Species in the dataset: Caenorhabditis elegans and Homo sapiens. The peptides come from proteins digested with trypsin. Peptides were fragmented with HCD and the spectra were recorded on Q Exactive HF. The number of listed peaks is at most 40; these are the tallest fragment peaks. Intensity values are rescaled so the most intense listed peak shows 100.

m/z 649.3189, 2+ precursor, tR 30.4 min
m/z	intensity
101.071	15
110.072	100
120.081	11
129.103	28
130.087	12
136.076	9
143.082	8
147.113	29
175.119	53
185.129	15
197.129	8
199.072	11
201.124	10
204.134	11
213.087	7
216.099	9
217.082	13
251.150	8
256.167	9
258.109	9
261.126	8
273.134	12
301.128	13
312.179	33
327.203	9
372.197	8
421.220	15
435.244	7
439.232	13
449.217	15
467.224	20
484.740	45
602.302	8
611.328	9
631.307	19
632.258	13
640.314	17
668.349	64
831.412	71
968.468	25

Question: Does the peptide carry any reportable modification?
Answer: The answer is no.

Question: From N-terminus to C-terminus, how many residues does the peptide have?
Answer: Peptide length = 11 residues.

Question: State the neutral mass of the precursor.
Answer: 1296.623 Da; that is (m/z − 1.00728) times 2.

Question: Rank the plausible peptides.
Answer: ESIHYGGIEHR 0.99

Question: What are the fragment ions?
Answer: 110.072 (immonium H); 136.076 (immonium Y); 175.119 (y_1); 199.072 (b_2-18); 201.124 (internal SI); 217.082 (b_2); 251.150 (internal IH); 273.134 (internal HY-28); 301.128 (internal HY); 312.179 (y_2); 439.232 (a_4); 449.217 (b_4-18); 467.224 (b_4); 484.740 (y_8^2); 611.328 (y_5); 640.314 (p-18^2); 668.349 (y_6); 831.412 (y_7); 968.468 (y_8)

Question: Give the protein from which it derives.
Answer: Glucosidase II subunit alpha (aagr-3, Q20239, Caenorhabditis elegans), residues 533 to 543.

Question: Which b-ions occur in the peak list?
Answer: b2 and b4.

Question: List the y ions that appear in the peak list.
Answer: y1, y2, y5, y6, y7 and y8.